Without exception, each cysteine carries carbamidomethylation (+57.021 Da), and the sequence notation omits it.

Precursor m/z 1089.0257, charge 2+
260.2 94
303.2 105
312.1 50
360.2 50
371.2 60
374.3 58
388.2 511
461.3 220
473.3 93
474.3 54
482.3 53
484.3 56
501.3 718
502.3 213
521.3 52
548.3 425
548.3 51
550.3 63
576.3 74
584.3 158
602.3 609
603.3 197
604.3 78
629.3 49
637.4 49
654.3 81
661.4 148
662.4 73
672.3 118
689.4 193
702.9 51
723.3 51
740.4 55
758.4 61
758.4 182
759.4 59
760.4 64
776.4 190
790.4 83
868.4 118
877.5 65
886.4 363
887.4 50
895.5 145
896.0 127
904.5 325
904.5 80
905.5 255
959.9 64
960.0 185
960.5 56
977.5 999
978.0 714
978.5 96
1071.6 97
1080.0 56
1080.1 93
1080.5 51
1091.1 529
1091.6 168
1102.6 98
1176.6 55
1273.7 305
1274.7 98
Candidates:
* MQQITSSQPTPTSELSSAQR: very high
Modified residues: none | Monoisotopic mass: 2176.0430 Da | Intensity explained: 58% | Cleavages seen: 16 of 19 | Protein match: Protein SYG1 (SYG1, P40528) | Organism: Saccharomyces cerevisiae | Observed mass: 2176.037 Da | Residues whose order the peaks leave open: M1-Q2, P11-T12, Q19-R20
Peak identities: 501.3 -> b4, 602.3 -> b5, 388.2 -> b3, 548.3 -> y5, 886.4 -> b8-H2O, 904.5 -> b8, 1273.7 -> y12, 461.3 -> y4, 502.3 -> b4 13C, 603.3 -> b5 13C, 689.4 -> b6, 776.4 -> b7, 758.4 -> b7-H2O, 584.3 -> b5-H2O, 661.4 -> y6, 895.5 -> y17^2, 672.3 -> b6-NH3, 303.2 -> y2, 1102.6 -> b10, 1274.7 -> y12 13C, 260.2 -> b2, 473.3 -> a4, 1080.1 -> precursor-H2O^2, 790.4 -> y7, 662.4 -> y6 13C, 877.5 -> y8, 371.2 -> b3-NH3, 374.3 -> y3, 484.3 -> b4-NH3, 960.5 -> y9-H2O, 1176.6 -> y11, 360.2 -> a3, 637.4 -> y12^2

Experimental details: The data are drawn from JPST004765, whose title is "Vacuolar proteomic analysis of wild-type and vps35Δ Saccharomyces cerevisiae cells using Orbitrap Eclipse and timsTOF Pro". The sample was taken from Saccharomyces cerevisiae. Experimental condition: strain: BY4741; material: isolated vacuoles; genotype: vps35 deletion; time: stationary phase. Protease for the digest: trypsin. MS2 resolution: low (0.5 m/z tolerance).